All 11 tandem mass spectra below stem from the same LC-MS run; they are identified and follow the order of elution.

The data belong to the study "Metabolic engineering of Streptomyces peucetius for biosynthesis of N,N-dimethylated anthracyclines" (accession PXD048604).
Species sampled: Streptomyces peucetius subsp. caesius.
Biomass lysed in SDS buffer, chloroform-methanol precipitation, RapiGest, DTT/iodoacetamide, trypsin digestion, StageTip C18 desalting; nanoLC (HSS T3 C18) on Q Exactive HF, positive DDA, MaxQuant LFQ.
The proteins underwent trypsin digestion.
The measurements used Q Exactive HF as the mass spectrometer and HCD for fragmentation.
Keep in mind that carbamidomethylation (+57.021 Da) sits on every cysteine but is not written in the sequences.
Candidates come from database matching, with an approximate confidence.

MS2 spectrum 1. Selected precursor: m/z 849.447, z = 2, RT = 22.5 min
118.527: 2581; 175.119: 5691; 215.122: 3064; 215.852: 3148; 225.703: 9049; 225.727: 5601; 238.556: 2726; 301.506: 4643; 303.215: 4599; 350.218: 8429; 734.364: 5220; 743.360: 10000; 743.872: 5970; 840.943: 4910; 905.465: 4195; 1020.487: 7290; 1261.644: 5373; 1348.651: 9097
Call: VLHSQIDESTGVEKR [near certain]
Modified residues: none
Molecular formula: C71H120N22O26
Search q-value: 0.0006
Assigned peaks: 175.119 y1, 303.215 y2, 350.218 b3, 734.364 y13-H2O^2, 743.360 y13^2, 840.943 precursor-NH3^2, 905.465 y8, 1020.487 y9, 1261.644 y11, 1348.651 y12

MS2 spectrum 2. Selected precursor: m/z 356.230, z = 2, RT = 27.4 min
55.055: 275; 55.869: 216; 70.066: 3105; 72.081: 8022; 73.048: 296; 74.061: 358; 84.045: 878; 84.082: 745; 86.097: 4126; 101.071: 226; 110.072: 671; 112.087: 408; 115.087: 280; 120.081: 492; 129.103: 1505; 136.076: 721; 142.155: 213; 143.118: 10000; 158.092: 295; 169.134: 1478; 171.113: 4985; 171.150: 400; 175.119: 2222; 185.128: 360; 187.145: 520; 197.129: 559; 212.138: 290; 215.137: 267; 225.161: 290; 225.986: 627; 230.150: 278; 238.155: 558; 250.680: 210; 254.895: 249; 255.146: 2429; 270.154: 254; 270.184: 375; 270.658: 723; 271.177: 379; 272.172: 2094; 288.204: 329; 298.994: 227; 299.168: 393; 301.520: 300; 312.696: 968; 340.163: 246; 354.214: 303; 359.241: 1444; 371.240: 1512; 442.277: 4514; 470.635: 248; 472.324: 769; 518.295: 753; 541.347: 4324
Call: AVVAVPR [near certain]
Modified residues: none
Molecular formula: C32H58N10O8
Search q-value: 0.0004
Assigned peaks: 70.066 P immonium, 72.081 V immonium, 112.087 R-NH3 immonium, 143.118 a2, 158.092 y1-NH3, 169.134 internal VP-CO, 171.113 b2, 175.119 y1, 197.129 internal VP, 255.146 y2-NH3, 270.184 b3, 271.177 y5^2, 272.172 y2, 354.214 y3-NH3, 371.240 y3, 442.277 y4, 541.347 y5

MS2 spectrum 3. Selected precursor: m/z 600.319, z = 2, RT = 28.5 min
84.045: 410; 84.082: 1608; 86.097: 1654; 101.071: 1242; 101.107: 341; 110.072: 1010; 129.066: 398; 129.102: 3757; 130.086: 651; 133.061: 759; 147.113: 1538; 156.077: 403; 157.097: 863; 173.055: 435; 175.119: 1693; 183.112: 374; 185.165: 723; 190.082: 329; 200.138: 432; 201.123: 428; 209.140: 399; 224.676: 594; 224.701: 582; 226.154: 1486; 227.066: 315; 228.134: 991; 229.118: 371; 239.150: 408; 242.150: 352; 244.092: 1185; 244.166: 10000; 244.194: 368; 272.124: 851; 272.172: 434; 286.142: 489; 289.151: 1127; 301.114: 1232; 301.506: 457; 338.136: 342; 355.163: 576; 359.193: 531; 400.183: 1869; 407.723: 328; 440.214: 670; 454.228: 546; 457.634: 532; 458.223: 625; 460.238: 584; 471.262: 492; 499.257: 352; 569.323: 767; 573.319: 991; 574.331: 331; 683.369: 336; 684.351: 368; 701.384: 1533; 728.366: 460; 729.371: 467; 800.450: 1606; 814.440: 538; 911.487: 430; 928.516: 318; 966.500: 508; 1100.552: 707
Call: VGDQVQLTDPK [near certain]
Modified residues: none
Molecular formula: C51H86N14O19
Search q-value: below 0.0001
Assigned peaks: 84.045 Q-NH3 immonium, 84.082 K-NH3 immonium, 86.097 L/I immonium, 101.071 Q immonium, 101.107 K immonium, 129.102 a2, 130.086 y1-NH3, 147.113 y1, 157.097 b2, 173.055 internal GD, 200.138 internal QV-CO, 226.154 y2-H2O, 228.134 internal QV, 242.150 internal QL, 244.092 internal DQ, 244.166 y2, 272.124 b3, 301.114 internal GDQ, 359.193 y3, 400.183 b4, 458.223 internal QLTD, 460.238 y4, 499.257 b5, 573.319 y5, 683.369 y6-H2O, 684.351 y6-NH3, 701.384 y6, 800.450 y7, 911.487 y8-NH3, 928.516 y8, 1100.552 y10

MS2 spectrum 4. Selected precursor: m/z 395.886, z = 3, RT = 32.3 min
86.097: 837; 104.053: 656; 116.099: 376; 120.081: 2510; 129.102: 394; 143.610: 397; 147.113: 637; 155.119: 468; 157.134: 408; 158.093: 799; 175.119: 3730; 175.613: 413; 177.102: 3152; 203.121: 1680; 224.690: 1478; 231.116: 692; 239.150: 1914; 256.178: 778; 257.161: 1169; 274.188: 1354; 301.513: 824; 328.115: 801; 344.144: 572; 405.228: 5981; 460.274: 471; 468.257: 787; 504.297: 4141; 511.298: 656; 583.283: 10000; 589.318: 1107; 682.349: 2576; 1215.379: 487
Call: VRPDDVVMVR [near certain]
Modified residues: none
Molecular formula: C50H88N16O15S
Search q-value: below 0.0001
Assigned peaks: 104.053 M immonium, 120.081 b2-NH3^2, 158.093 y1-NH3, 175.119 y1, 203.121 internal VM-CO, 231.116 internal VM, 239.150 b2-NH3, 256.178 b2, 257.161 y2-NH3, 274.188 y2, 328.115 internal PDD, 405.228 y3, 468.257 b4, 504.297 y4, 583.283 b5, 682.349 b6

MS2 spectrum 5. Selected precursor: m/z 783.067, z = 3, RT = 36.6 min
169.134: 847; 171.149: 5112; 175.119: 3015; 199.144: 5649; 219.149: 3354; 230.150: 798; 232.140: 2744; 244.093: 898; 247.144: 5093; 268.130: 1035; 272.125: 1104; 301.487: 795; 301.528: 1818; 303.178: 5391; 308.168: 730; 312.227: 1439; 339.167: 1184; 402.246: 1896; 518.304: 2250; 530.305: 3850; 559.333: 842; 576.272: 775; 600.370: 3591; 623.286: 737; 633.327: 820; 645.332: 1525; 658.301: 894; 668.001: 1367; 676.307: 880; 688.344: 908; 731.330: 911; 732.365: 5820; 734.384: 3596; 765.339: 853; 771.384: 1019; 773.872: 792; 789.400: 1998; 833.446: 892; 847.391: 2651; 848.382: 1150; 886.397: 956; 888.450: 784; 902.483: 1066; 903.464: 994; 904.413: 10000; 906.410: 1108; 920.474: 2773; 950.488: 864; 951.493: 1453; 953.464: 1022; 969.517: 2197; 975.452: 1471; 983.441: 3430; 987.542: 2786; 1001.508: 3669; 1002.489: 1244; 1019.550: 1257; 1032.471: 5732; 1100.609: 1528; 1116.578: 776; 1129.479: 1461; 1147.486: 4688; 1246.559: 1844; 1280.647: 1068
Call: VFVPPNTTGTQADVSVTDASGKR [very likely]
Modified residues: none
Molecular formula: C100H163N29O36
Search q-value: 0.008
Assigned peaks: 175.119 y1, 219.149 a2, 247.144 b2, 308.168 y6-H2O^2, 518.304 y5, 633.327 y6, 668.001 y20^3, 734.384 y7, 833.446 y8, 903.464 y9-NH3, 920.474 y9, 1001.508 y20^2, 1019.550 y10, 1116.578 y11-H2O
Another precursor seems to contribute: VVITKDETTIVDGAGDSDQVAGR, charge 3, m/z 782.73; its peaks: 199.144 b2, 232.140 y2, 303.178 y3, 312.227 b3, 402.246 y4, 530.305 y5, 645.332 y6, 732.365 y7, 847.391 y8, 904.413 y9, 975.452 y10, 987.542 b9, 1032.471 y11, 1246.559 y13

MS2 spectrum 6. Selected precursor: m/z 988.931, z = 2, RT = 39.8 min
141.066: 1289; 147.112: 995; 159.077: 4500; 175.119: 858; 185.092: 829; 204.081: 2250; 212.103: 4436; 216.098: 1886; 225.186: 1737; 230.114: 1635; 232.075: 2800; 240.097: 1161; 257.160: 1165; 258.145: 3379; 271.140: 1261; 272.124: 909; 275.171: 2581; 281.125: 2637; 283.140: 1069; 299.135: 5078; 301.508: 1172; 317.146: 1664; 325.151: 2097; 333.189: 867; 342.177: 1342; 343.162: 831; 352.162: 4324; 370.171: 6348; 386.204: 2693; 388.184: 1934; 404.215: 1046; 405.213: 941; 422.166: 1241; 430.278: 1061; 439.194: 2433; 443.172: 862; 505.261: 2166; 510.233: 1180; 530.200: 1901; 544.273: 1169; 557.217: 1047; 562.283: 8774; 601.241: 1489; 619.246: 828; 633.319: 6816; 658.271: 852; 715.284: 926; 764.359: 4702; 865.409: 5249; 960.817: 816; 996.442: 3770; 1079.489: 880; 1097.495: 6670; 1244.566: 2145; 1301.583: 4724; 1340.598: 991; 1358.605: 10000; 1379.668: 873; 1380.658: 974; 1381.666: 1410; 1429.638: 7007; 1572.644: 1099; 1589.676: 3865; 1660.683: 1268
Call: SAGTACAGGFTMTMAGTEQK [near certain]
Modified residues: only the fixed ones
Molecular formula: C79H129N23O30S3
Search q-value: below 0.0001
Assigned peaks: 141.066 b2-H2O, 147.112 y1, 159.077 b2, 204.081 internal AC-CO, 212.103 internal AGT-H2O, 216.098 b3, 230.114 internal AGT, 232.075 internal AC, 257.160 y2-H2O, 258.145 y2-NH3, 275.171 y2, 299.135 b4-H2O, 317.146 b4, 370.171 b5-H2O, 386.204 y3-H2O, 388.184 b5, 404.215 y3, 505.261 y4, 530.200 b6-H2O, 544.273 y5-H2O, 562.283 y5, 601.241 b7-H2O, 619.246 b7, 633.319 y6, 658.271 b8-H2O, 715.284 b9-H2O, 764.359 y7, 865.409 y8, 996.442 y9, 1079.489 y10-H2O, 1097.495 y10, 1244.566 y11, 1301.583 y12, 1340.598 y13-H2O, 1358.605 y13, 1429.638 y14, 1572.644 y15-NH3, 1589.676 y15

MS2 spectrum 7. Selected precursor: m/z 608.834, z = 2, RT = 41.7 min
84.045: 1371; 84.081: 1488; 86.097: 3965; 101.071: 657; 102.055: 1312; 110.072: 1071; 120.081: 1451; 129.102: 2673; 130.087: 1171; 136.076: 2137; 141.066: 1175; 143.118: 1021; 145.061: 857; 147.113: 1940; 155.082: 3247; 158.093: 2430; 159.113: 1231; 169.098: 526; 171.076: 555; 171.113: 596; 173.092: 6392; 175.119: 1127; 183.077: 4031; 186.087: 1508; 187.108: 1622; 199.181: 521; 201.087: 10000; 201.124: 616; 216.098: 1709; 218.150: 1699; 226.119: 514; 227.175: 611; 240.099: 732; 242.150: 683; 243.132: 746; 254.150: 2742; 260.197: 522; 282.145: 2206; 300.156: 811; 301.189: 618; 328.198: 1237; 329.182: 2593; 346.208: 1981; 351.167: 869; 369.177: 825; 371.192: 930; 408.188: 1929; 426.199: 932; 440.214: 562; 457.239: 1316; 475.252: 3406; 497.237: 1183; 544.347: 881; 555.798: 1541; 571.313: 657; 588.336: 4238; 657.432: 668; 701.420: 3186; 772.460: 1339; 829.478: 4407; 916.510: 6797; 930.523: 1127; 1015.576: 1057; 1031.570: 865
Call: NATGSEIGNILK [very likely]
Modified residues: none
Molecular formula: C51H89N15O19
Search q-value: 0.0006
Assigned peaks: 84.045 E-H2O immonium, 84.081 K-NH3 immonium, 86.097 L/I immonium, 102.055 E immonium, 129.102 y1-H2O, 130.087 y1-NH3, 147.113 y1, 158.093 a2, 186.087 b2, 260.197 y2, 544.347 y5, 657.432 y6, 930.523 y9, 1031.570 y10

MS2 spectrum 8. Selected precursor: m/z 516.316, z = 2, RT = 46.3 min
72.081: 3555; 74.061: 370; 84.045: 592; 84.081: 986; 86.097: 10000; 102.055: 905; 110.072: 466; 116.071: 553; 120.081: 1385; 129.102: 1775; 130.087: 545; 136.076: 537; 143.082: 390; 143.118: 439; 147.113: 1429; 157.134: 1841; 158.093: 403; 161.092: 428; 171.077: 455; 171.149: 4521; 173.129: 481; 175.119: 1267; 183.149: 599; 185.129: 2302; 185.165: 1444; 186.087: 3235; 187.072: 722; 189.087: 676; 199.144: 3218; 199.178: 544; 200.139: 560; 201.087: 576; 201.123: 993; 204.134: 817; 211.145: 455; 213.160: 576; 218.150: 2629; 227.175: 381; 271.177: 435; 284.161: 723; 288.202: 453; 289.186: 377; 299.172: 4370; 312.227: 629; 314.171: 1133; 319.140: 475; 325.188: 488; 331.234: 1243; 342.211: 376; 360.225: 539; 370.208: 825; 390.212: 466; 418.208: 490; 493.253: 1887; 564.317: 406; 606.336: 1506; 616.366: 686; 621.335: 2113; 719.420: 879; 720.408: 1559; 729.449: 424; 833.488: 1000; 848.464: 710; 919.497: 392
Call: VVIVGGFGVGK [near certain]
Modified residues: none
Molecular formula: C49H82N12O12
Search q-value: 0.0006
Assigned peaks: 72.081 V immonium, 84.081 K-NH3 immonium, 86.097 L/I immonium, 120.081 F immonium, 129.102 y1-H2O, 130.087 y1-NH3, 147.113 y1, 171.149 a2, 185.165 internal VI-CO, 199.144 b2, 204.134 y2, 213.160 internal VI, 312.227 b3, 319.140 internal GGFG, 342.211 y4-H2O, 360.225 y4, 564.317 y6, 621.335 y7, 720.408 y8, 833.488 y9
Another precursor seems to contribute: IAELIGNFR, charge 2, m/z 516.80; its peaks: 175.119 y1, 185.129 b2, 314.171 b3, 493.253 y4, 606.336 y5, 719.420 y6, 848.464 y7, 919.497 y8

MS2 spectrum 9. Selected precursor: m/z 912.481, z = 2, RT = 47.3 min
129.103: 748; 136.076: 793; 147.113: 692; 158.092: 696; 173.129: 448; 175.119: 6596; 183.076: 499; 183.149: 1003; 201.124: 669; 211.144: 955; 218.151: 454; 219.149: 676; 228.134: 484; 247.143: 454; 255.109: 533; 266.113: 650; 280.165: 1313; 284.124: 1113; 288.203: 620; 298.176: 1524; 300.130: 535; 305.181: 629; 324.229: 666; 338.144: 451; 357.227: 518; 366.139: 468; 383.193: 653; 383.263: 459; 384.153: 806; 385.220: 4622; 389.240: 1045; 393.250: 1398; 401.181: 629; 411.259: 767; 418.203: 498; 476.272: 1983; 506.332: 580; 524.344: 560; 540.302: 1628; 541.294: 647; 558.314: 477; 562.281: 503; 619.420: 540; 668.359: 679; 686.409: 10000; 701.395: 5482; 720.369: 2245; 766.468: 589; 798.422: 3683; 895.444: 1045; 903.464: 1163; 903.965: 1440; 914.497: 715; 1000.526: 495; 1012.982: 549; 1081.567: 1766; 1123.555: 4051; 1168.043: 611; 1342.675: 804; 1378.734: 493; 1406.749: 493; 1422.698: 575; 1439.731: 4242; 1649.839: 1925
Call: LDRPPMNALDIAVQDR [near certain]
Modified residues: none
Molecular formula: C77H130N24O25S
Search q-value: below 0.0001
Assigned peaks: 158.092 y1-NH3, 175.119 y1, 201.124 a2, 228.134 internal VQ, 357.227 a3, 385.220 b3, 401.181 y3-NH3, 418.203 y3, 562.281 b10^2, 701.395 y6, 720.369 y13^2, 798.422 y14^2, 895.444 b8, 903.464 precursor-H2O^2, 903.965 precursor-NH3^2, 1123.555 b10, 1342.675 y12, 1406.749 b13, 1422.698 y13-NH3, 1439.731 y13, 1649.839 b15

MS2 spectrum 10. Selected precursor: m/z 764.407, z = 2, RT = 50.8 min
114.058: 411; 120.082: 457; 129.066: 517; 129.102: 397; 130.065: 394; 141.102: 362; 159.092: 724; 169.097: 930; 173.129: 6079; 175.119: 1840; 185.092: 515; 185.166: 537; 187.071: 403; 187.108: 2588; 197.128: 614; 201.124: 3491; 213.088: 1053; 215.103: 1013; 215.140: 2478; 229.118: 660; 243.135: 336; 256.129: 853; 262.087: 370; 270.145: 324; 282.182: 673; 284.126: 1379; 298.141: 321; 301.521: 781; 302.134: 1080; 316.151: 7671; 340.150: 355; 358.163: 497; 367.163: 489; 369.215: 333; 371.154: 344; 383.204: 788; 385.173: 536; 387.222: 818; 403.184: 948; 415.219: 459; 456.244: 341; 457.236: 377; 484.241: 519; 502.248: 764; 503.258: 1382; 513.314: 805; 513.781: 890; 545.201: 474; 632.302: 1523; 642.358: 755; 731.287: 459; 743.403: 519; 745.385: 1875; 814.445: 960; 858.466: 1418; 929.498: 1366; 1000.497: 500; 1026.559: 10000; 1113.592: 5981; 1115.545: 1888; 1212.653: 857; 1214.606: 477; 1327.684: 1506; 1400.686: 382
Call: SLDVSPALLEQAER [near certain]
Modified residues: none
Molecular formula: C65H110N18O24
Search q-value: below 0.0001
Assigned peaks: 141.102 internal PA-CO, 169.097 internal PA, 173.129 a2, 175.119 y1, 185.092 internal SP, 187.108 internal VS, 201.124 b2, 215.103 internal DV, 215.140 internal LE-CO, 229.118 internal LD, 243.135 internal LE, 256.129 internal SPA, 282.182 internal PAL, 284.126 internal DVS-H2O, 298.141 b3-H2O, 302.134 internal DVS, 316.151 b3, 369.215 internal SPAL, 387.222 a4, 415.219 b4, 484.241 b5-H2O, 502.248 b5, 503.258 y4, 513.781 y9^2, 632.302 y5, 745.385 y6, 858.466 y7, 929.498 y8, 1026.559 y9, 1113.592 y10, 1212.653 y11, 1327.684 y12

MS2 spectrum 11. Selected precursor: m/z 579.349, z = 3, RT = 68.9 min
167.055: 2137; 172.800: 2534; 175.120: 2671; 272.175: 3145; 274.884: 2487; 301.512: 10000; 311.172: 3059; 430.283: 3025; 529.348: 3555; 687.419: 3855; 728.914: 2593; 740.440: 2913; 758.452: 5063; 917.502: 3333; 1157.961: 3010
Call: WLAPAAALALASAVVVGR [very likely]
Modified residues: none
Molecular formula: C81H134N22O20
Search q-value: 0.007
Assigned peaks: 175.120 y1, 272.175 a2, 311.172 internal APAA, 430.283 y4, 529.348 y5, 687.419 y7, 740.440 y8-H2O, 758.452 y8